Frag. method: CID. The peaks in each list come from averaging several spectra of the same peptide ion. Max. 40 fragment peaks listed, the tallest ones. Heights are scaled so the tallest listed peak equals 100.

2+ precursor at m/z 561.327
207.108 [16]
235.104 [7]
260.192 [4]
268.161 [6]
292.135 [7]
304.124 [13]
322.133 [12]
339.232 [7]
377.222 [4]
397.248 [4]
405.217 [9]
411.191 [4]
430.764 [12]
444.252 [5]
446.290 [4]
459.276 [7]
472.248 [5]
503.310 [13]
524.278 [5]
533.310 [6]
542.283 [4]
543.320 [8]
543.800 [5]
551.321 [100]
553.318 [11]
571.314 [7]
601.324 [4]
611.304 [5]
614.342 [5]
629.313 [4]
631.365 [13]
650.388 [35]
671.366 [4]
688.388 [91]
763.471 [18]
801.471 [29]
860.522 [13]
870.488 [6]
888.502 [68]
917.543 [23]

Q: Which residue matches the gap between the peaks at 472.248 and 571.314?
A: The residue matching the gap of 99.066 is valine (V), residue mass 99.068.

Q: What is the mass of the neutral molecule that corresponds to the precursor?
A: Multiplying (m/z − 1.00728) by 2 gives a neutral mass of 1120.639 Da.

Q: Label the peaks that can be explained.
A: y5 (551.321), y6 (650.388), y9 (917.543), y7 (763.471), y8 (860.522), y8^2 (430.764), internal-PGHL (405.217), a6 (543.320), y9^2 (459.276), internal-PGH (292.135), b6 (571.314), internal-GPL (268.161), b5 (472.248), a5 (444.252), y3 (397.248), y2 (260.192)

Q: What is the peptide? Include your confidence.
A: GFGPLVPGHLK
Match probability: 99%